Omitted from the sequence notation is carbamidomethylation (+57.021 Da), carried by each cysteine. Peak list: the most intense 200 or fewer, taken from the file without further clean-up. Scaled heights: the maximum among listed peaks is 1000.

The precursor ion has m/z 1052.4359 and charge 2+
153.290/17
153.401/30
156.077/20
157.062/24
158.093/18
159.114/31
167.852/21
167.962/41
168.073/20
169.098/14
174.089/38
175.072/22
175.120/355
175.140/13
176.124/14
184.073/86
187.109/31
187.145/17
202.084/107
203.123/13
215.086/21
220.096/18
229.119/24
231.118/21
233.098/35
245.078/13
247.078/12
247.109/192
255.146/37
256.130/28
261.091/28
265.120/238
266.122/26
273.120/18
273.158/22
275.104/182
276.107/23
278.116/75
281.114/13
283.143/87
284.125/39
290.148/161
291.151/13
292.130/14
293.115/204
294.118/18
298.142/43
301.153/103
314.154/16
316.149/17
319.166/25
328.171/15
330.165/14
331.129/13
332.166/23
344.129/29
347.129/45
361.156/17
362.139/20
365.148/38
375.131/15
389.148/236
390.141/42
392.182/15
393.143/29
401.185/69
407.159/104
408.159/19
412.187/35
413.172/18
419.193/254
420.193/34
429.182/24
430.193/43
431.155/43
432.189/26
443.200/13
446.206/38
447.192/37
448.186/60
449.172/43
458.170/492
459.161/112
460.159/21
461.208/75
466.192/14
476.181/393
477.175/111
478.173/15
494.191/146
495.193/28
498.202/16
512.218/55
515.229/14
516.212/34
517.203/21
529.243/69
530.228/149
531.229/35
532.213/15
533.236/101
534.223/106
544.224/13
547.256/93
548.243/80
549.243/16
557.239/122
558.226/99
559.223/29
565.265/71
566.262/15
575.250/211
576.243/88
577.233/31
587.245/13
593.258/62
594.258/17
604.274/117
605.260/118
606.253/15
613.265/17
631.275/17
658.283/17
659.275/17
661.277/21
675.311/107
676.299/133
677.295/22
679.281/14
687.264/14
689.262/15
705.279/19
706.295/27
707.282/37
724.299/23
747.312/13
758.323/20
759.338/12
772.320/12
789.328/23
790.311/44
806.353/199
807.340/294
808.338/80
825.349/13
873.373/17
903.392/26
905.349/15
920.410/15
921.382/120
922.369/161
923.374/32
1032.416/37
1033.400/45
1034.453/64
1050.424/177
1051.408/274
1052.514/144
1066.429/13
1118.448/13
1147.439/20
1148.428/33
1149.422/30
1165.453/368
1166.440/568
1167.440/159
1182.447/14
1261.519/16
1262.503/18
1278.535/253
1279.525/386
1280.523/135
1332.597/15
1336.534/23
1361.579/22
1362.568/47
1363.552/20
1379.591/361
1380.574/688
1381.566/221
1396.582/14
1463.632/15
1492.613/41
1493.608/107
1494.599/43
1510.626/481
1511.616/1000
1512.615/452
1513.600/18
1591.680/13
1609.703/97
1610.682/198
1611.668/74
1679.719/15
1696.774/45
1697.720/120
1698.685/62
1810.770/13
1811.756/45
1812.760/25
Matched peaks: no assignments
Hits: unknown
Measured neutral mass: 2102.857 Da

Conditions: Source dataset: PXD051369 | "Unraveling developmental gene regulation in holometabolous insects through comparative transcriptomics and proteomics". Organism(s): Bombyx mori. The sample: material: whole animal; time: egg, freshly laid (white); stage: egg. Digestion enzyme: trypsin. Fragmentation by HCD; spectra measured on Orbitrap Exploris 480.